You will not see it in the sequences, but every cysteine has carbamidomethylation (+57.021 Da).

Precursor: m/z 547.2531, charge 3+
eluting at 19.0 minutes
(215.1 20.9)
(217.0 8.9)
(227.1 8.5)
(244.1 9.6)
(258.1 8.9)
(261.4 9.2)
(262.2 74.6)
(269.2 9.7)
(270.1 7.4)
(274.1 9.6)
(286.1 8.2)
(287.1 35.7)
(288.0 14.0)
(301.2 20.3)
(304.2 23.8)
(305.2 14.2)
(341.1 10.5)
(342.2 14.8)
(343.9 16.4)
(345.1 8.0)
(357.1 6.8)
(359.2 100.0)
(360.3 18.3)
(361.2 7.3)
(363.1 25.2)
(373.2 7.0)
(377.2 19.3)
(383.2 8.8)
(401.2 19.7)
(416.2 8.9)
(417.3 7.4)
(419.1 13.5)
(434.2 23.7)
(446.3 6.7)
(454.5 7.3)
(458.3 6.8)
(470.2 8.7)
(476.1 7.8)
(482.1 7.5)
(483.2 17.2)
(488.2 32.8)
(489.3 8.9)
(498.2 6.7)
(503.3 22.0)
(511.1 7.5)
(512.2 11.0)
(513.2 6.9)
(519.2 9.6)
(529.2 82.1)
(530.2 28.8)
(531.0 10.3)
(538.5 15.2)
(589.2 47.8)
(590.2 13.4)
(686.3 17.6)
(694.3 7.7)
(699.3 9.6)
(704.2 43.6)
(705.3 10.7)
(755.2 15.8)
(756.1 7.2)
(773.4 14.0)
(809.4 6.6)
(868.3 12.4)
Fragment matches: a2 (215.1) | y2-H2O (244.1) | y2 (262.2) | y3-H2O (341.1) | y3-NH3 (342.2) | y3 (359.2) | y3 M+1 (360.3) | y7²⁺ (434.2) | y4-H2O (470.2) | b4-H2O (482.1) | y4 (488.2) | y4 M+1 (489.3) | y5 (589.2) | y5 M+1 (590.2) | y12²⁺ or b6-NH3 (699.3) | y6 (704.2) | y6 M+1 (705.3) | b7 (773.4)
Candidate peptides:
- EIKEESGYDTEPSR, 99%
Mods: none; Monoisotopic mass: 1638.7373 Da; Precursor mass error: +0.1 ppm; Matched intensity: 42%; Backbone bonds with an ion: 6 of 13; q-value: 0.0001; Protein match: Putative ADP-ribose pyrophosphatase YjhB (yjhB, C0SPC3); Location: 115-128; Species: Bacillus subtilis; Neutral mass: 1638.737 Da; Stretches of unproven order: E1-G7, S13-R14

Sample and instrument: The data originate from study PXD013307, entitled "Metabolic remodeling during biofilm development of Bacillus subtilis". Sample species: Bacillus subtilis subsp. subtilis NCIB 3610 = ATCC 6051 = DSM 10. Conditions of this sample: strain: NCIB 3610; material: pellicle biofilm cells; time: 32 h. Digestion enzyme: trypsin. Dissociation method: HCD. The fragment scans are low resolution (about ±0.5 m/z).